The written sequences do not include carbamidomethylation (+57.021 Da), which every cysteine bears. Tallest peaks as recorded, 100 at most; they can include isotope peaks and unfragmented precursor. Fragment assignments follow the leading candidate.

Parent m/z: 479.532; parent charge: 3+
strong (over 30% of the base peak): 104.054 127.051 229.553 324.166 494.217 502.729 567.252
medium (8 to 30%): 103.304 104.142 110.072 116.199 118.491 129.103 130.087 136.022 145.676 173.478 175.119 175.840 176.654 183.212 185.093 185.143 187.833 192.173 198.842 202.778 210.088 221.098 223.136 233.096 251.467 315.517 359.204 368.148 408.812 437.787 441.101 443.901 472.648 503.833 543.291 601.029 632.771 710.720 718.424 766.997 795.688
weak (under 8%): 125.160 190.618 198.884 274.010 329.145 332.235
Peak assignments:
mz,ion
175.119,y1
223.136,y3^2
324.166,y5^2
502.729,y8^2
567.252,y9^2
632.771,y10^2
494.217,y8-NH3^2
104.054,imm(M)
Peptide: GDMEQNDSDNRR
How sure: firm
PTMs: none
Elemental formula: C52H85N21O25S
Calculated monoisotopic mass: 1435.5746 Da
Cleavages seen: 6 of 11
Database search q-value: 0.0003
Neutral mass: 1435.574 Da
Residues whose order the peaks leave open: G1-D2, Q5-D7, S8-D9, N10-R11

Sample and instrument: Organism of origin: Mus musculus. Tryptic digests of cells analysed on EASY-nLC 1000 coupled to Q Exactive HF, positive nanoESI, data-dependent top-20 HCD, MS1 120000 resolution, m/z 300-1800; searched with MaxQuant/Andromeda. The digesting enzyme was trypsin. Instrument = Q Exactive HF. Fragments with a clear isotope pattern were recalculated as singly charged ions.